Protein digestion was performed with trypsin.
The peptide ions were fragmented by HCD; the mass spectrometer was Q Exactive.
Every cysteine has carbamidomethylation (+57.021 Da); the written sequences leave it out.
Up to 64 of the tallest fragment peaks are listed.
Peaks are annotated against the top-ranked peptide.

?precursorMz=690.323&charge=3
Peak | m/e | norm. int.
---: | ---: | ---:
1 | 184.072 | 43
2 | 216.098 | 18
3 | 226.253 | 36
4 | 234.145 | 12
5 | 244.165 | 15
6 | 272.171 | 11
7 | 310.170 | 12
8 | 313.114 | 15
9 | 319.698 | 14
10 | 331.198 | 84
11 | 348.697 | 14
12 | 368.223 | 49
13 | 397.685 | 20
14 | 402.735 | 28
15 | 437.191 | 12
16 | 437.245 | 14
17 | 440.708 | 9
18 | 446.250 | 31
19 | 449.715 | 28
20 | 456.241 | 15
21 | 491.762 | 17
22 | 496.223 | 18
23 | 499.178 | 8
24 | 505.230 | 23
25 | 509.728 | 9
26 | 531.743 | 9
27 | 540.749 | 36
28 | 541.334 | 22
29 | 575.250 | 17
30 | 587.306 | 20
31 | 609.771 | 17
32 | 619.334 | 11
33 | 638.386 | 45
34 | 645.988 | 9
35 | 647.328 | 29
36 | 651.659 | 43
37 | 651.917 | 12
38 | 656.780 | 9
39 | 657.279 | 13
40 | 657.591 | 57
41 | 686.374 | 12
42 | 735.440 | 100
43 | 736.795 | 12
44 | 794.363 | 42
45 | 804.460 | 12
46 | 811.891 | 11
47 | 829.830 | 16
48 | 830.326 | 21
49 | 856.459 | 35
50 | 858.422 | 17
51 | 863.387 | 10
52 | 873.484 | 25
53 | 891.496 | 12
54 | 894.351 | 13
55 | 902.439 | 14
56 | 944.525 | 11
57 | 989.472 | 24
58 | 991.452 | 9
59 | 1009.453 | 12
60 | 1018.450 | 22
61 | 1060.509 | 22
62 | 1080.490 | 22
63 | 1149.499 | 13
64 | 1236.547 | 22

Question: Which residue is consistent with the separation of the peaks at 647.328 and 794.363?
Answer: Peak-to-peak difference 147.035; matches methionine (M) with oxidation, residue mass 147.035.

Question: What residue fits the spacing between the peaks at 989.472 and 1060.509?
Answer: The gap equals 71.037 and corresponds to alanine (A), which has a residue mass of 71.037.

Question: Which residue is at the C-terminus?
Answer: The residue is lysine (K).

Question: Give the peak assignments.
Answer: {"234.145": "y2+", "331.198": "y3+", "541.334": "y5+", "638.386": "y6+", "319.698": "y6++", "735.440": "y7+", "368.223": "y7++", "902.439": "y8+", "989.472": "y9+", "1060.509": "y10+", "437.191": "b3+", "647.328": "b5+", "794.363": "b6+", "397.685": "b6++", "1009.453": "b8+", "505.230": "b8++", "1080.490": "b9+", "540.749": "b9++", "804.460": "y8-H3PO4+", "402.735": "y8-H3PO4++", "891.496": "y9-H3PO4+", "446.250": "y9-H3PO4++", "348.697": "b6-H3PO4++", "863.387": "b7-H2O+", "991.452": "b8-H2O+", "456.241": "b8-H3PO4++", "496.223": "b8-H2O++", "491.762": "b9-H3PO4++", "531.743": "b9-H2O++", "1236.547": "b11-H3PO4+", "619.334": "a5+", "216.098": "internal SQ"}

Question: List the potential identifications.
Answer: LRS[Phospho]PLM[Oxidation]SQASS[Phospho]PPPLPSK - confident, 99%

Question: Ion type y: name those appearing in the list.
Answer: y2, y3, y5, y6, y7, y8, y9 and y10.